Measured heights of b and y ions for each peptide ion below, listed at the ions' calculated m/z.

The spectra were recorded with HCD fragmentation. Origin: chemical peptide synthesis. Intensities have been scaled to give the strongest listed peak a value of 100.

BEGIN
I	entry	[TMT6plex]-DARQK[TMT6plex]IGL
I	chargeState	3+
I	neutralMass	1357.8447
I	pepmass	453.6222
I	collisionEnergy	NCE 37
m/z (Th);norm. int.;ion
507.835;100;y7 2+
345.197;61;b1
286.671;11;b3 2+
189.123;10;y2
572.335;8;b3
132.102;6;y1
659.465;5;y4
700.394;5;b4
787.524;4;y5
350.701;2;b4 2+
472.316;2;y6 2+
302.207;1;y3
END

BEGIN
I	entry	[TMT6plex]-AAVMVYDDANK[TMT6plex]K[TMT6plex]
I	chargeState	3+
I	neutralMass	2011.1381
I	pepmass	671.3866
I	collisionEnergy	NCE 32
m/z (Th);norm. int.;ion
459.810;100;y4 2+
517.324;53;y5 2+
471.313;28;b3
602.353;26;b4
372.244;24;b2
1094.539;24;b8
701.422;21;b5
979.512;21;b7
301.207;19;b1
856.476;17;y11 2+
771.424;16;y9 2+
376.276;14;y1
656.369;11;y7 2+
705.903;11;y8 2+
367.270;8;y2 2+
820.958;8;y10 2+
1311.731;7;y7
424.292;6;y3 2+
818.942;6;b11 2+
574.837;5;y6 2+
1148.668;5;y6
733.534;4;y2
847.577;4;y3
864.485;4;b6
918.614;4;y4
1033.641;4;y5
1165.576;3;b9
1279.619;2;b10
1410.799;2;y8
1541.840;2;y9
END

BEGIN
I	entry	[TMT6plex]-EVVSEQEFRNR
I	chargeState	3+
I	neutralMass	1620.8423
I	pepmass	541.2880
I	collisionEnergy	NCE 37
m/z (Th);norm. int.;ion
458.281;100;b2
175.119;79;y1
557.350;74;b3
644.382;52;b4
773.424;45;b5
359.213;43;b1
296.669;37;y4 2+
425.220;30;y6 2+
724.373;30;b10 2+
632.326;24;y10 2+
1030.525;15;b7
289.162;14;y2
901.483;14;b6
533.257;13;y8 2+
592.331;10;y4
582.791;9;y9 2+
1065.507;9;y8
667.351;8;b9 2+
1164.576;5;y9
361.191;3;y5 2+
489.741;3;y7 2+
END

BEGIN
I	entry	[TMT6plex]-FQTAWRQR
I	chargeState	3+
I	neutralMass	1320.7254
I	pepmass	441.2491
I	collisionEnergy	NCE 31
m/z (Th);norm. int.;ion
505.297;100;b2
175.119;88;y1
606.345;88;b3
677.382;65;b4
510.285;62;b6 2+
377.239;53;b1
574.314;50;b7 2+
303.178;47;y2
473.254;32;y7 2+
323.183;12;y4 2+
358.701;12;y5 2+
409.225;12;y6 2+
645.358;12;y4
863.461;9;b5
459.279;6;y3
716.395;6;y5
817.443;6;y6
230.143;3;y3 2+
945.501;3;y7
END

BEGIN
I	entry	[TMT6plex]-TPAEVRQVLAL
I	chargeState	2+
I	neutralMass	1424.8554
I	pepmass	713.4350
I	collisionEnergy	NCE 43
m/z (Th);norm. int.;ion
331.218;100;b1
628.350;85;b4
1095.652;59;y10
798.520;43;y7
442.264;29;b6 2+
499.308;23;b3
727.419;23;b5
203.139;15;y2
506.293;11;b7 2+
555.827;11;b8 2+
132.102;10;y1
612.369;10;b9 2+
428.271;6;b2
647.888;6;b10 2+
998.599;6;y9
883.520;5;b6
927.562;4;y8
316.223;2;y3
1110.647;2;b8
END